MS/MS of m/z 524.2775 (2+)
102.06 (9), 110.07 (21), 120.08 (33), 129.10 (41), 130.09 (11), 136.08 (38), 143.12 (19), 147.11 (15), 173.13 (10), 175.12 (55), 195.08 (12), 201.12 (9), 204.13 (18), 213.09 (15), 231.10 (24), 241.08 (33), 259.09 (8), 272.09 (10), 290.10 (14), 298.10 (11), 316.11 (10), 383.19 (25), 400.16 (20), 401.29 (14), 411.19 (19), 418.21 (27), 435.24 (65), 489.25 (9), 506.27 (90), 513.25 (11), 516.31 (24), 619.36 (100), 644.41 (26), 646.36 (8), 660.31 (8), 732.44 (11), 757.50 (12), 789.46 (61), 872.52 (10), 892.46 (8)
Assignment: EEGLLAPYR (0.99)
PTMs: none; Bond coverage: 6 of 8; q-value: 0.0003; Order not shown by the fragments: P7-Y8
What each peak is: 175.12 [y1], 435.24 [y3], 506.27 [y4], 619.36 [y5], 732.44 [y6], 789.46 [y7], 259.09 [b2], 316.11 [b3], 418.21 [y3-17], 489.25 [y4-17], 241.08 [b2-18], 298.10 [b3-18], 411.19 [b4-18], 102.06 [a1], 231.10 [a2], 136.08 [Y immonium]

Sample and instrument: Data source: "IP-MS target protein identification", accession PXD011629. Recorded for this sample: material: SDS-PAGE gel band of immunoprecipitate; treatment: immunoprecipitation with monoclonal antibody; extract: antibody pull-down, in-gel digest. Peptides were produced with trypsin as the protease. Fragmented by HCD.